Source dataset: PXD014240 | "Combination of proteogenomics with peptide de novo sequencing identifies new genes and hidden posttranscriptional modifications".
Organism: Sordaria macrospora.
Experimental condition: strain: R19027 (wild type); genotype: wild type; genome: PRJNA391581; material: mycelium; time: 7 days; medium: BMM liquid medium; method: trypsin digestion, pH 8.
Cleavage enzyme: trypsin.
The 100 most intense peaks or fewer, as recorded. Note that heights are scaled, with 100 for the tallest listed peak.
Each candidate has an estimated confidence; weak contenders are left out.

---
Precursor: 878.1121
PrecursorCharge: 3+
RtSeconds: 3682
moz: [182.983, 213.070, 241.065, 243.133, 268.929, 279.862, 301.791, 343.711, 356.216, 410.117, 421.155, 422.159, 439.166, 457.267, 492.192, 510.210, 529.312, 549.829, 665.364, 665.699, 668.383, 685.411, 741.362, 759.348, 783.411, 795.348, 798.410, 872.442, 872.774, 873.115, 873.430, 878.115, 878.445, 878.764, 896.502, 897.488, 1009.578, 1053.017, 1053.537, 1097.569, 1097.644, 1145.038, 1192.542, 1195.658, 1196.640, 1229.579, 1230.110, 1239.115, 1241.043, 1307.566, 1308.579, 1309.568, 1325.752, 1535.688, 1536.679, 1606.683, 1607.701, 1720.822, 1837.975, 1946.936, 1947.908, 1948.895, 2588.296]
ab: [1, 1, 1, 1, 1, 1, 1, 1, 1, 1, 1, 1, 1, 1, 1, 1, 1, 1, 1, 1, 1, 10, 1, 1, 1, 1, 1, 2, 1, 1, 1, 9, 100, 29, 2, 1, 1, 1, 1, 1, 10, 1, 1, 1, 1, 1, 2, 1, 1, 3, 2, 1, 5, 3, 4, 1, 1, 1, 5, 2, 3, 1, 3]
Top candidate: C[Pyro-carbamidomethyl]PPTAERPQATDIDAIIDRPSVAR - low, 40%
Interpreted peaks: 1097.644 [y10] | 685.411 [y6] | 878.115 [p+++] | 1837.975 [y17] | 1325.752 [y12] | 1536.679 [b14 M+1] | 1535.688 [b14] | 1947.908 [b18] | 1307.566 [b12] | 872.442 [p-NH3+++] | 1308.579 [b12 M+1] | 896.502 [y8-NH3] | 492.192 [b5-H2O] | 795.348 [b7] | 783.411 [y7-NH3] | 529.312 [y5] | 872.774 [p-NH3+++ M+1] | 421.155 [b4-H2O] | 213.070 [a2] | 668.383 [y6-NH3] | 1195.658 [y11-NH3] | 439.166 [b4] | 241.065 [b2] | 1053.537 [y19-NH3++] | 798.410 [y15-NH3++] | 1192.542 [b11] | 1009.578 [y9-NH3] | 1196.640 [y22++] | 873.115 [p-NH3+++ M+2] | 1097.569 [y20++] | 457.267 [y8++] | 510.210 [b5] | 759.348 [b14-H2O++] | 422.159 [b4-H2O M+1]